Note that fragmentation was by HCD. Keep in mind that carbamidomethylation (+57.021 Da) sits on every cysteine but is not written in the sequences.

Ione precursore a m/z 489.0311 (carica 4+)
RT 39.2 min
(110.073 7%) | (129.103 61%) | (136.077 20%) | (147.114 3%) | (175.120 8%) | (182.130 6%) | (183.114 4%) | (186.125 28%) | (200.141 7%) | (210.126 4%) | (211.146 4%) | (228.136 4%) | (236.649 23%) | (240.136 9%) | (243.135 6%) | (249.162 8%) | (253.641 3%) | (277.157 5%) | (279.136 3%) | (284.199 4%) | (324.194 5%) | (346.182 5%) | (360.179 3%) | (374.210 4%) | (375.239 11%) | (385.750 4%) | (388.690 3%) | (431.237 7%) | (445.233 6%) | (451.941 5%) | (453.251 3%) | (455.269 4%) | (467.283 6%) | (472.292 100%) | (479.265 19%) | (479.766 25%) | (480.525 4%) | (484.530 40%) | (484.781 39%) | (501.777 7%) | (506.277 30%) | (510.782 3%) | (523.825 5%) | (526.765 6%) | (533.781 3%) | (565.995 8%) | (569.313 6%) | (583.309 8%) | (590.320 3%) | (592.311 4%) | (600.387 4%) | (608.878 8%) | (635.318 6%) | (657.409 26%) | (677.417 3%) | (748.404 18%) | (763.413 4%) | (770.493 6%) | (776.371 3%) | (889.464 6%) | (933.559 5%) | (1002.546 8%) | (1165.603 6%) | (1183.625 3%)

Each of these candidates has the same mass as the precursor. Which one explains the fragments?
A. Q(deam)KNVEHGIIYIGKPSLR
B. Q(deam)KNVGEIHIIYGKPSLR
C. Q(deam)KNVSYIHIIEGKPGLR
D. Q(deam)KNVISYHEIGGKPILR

A (Q(deam)KNVEHGIIYIGKPSLR). Match counts for b and y ions: 17 for A, 11 for B, 2 for C and 2 for D.

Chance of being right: 85%
Next best: QKN(deam)VEHGIIYIGKPSLR [15%]
Peak assignments for the leading candidate: 175.12 y1, 375.24 y3, 472.29 y4, 236.65 y4++, 600.39 y5, 657.41 y6, 770.49 y7, 385.75 y7++, 933.56 y8, 467.28 y8++, 523.83 y9++, 608.88 y11++, 451.94 y12+++, 566.00 y15+++, 510.78 b9++, 1183.63 b10, 592.31 b10++, 455.27 y4-NH3, 228.14 y4-NH3++, 240.14 b2-H2O, 453.25 b4-H2O, 360.18 b6-H2O++, 776.37 b7-H2O, 388.69 b7-H2O++, 889.46 b8-H2O, 445.23 b8-H2O++, 1002.55 b9-H2O, 501.78 b9-H2O++, 1165.60 b10-H2O, 583.31 b10-H2O++, 484.53 parent-H2O++++, 484.78 parent-NH3++++, 186.13 internal-GK, 249.16 internal-IY-CO, 277.16 internal-IY, 284.20 internal-GII, 110.07 H immonium, 136.08 Y immonium